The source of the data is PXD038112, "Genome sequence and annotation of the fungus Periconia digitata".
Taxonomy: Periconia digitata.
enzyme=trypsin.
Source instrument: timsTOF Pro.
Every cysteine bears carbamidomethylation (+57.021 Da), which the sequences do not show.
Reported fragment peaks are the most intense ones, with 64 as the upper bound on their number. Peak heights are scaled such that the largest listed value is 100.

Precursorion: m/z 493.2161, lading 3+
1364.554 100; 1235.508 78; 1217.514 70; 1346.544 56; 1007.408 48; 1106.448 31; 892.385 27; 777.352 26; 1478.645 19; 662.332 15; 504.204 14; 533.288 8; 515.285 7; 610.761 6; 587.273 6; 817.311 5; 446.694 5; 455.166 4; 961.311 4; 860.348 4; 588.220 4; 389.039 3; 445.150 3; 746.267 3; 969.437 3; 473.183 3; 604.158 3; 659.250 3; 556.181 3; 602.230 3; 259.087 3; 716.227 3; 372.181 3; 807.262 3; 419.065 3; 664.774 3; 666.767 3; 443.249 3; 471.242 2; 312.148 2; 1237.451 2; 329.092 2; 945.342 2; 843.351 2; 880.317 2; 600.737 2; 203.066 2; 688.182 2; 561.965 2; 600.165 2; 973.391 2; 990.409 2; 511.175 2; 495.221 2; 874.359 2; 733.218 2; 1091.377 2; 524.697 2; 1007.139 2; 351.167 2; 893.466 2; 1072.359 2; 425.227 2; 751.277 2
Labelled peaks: 533.29 is y4, 662.33 is y5, 777.35 is y6, 892.39 is y7, 446.69 is y7^2+, 1007.41 is y8, 504.20 is y8^2+, 1235.51 is y10, 1364.55 is y11, 372.18 is b3, 471.24 is b4, 945.34 is b8, 515.29 is y4-H2O, 874.36 is y7-H2O, 1217.51 is y10-H2O, 1346.54 is y11-H2O, 443.25 is a4, 445.15 is int. VDDD, 473.18 is int. EEVD
Peptide matches:
1. IEEVDDDEEEKK, probability 99%
Modifications: none
Calculated mass: 1476.6468 Da
Cleavages seen: 8 of 11
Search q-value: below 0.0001
Protein: Histidine kinase/HSP90-like ATPase domain-containing protein (PDIGIT_LOCUS8746, A0A9W4XS87)
Observed mass: 1476.626 Da